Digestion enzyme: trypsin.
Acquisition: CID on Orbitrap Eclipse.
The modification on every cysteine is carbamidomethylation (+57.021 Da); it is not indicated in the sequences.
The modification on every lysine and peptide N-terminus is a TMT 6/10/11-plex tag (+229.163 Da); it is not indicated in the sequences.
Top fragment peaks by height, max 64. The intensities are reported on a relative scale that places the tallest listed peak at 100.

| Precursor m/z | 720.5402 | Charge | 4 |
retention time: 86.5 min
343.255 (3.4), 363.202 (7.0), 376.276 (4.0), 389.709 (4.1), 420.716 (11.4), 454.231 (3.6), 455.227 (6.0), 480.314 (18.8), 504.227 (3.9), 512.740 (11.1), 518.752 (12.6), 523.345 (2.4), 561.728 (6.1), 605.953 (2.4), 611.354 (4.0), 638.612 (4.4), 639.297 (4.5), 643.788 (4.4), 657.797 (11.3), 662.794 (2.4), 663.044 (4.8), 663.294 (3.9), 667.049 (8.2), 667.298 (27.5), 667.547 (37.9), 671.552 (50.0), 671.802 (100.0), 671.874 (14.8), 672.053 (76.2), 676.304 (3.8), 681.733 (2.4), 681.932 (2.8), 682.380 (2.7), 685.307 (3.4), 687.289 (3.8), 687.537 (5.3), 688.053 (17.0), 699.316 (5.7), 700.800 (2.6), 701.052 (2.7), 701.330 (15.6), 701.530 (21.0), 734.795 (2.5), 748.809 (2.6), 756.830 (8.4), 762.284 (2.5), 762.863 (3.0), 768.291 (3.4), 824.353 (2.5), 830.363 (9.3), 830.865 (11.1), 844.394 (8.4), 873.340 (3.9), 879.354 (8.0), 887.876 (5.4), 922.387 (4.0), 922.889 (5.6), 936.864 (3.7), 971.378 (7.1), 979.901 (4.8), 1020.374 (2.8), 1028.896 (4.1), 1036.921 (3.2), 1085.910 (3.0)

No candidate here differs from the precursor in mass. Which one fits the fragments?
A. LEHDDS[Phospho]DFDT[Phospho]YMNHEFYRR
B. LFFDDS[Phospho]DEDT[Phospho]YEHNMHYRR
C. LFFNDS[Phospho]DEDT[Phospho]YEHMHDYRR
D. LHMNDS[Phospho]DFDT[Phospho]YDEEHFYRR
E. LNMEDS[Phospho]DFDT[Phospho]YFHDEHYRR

D. In terms of matched b and y ions, the counts are 3 for A, 1 for B, 1 for C, 13 for D and 1 for E.

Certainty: very strong
Peak labels:
m/z 480.31: b2
m/z 518.75: y7^2
m/z 420.72: b5^2
m/z 657.80: y9^2
m/z 512.74: b7-H3PO4^2
m/z 830.87: y12-H3PO4^2 iso1
m/z 830.36: y12-H3PO4^2
m/z 756.83: y11-H3PO4^2
m/z 879.35: y12^2
m/z 971.38: y14-H3PO4^2
m/z 363.20: b4^2
m/z 561.73: b7^2
m/z 455.23: b6-H3PO4^2
m/z 699.32: y10-H3PO4^2
m/z 887.88: y13-H3PO4^2
m/z 643.79: b9-H3PO4^2
m/z 389.71: y5^2
m/z 1028.90: y15-H3PO4^2
m/z 611.35: b3
m/z 873.34: b12-H3PO4^2
m/z 936.86: y13^2
m/z 454.23: y6^2
m/z 343.26: b1
m/z 1085.91: y16-H3PO4^2
m/z 1020.37: y14^2